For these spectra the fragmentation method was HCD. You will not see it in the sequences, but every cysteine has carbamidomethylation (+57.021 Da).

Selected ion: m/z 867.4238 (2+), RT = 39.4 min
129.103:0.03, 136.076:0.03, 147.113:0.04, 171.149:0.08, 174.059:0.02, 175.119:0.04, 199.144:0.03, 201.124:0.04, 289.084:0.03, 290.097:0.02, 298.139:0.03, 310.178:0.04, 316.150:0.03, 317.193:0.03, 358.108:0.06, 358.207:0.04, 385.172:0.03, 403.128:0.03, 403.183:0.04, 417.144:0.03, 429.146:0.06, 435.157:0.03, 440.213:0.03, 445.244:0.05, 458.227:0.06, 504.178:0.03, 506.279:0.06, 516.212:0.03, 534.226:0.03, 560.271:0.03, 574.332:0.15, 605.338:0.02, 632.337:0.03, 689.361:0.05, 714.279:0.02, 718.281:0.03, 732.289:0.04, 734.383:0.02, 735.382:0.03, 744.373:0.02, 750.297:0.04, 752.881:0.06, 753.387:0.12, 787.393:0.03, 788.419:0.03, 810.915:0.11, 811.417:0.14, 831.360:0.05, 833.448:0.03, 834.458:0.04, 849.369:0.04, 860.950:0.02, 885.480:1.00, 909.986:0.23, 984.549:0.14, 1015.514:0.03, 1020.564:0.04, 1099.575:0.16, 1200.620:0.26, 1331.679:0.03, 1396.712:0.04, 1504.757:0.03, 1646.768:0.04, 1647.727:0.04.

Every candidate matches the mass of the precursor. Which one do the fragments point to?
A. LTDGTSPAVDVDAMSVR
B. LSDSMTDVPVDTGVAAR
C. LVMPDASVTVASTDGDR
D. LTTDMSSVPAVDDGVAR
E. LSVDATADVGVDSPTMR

B: LSDSMTDVPVDTGVAAR. For the b and y ions, the match counts are 1 for A, 16 for B, 1 for C, 1 for D and 2 for E.

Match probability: 99%
Annotation: y1 (175.119); b2 (201.124); internal SDS (290.097); b3-18 (298.139); b3 (316.150); y3 (317.193); b4-18 (385.172); b4 (403.183); internal DSMT (435.157); b5-18 (516.212); b5 (534.226); y6 (574.332); y7 (689.361); b7-18 (732.289); b7 (750.297); y8 (788.419); b8-18 (831.360); b8 (849.369); y9 (885.480); y10 (984.549); y11 (1099.575); y12 (1200.620); y13 (1331.679)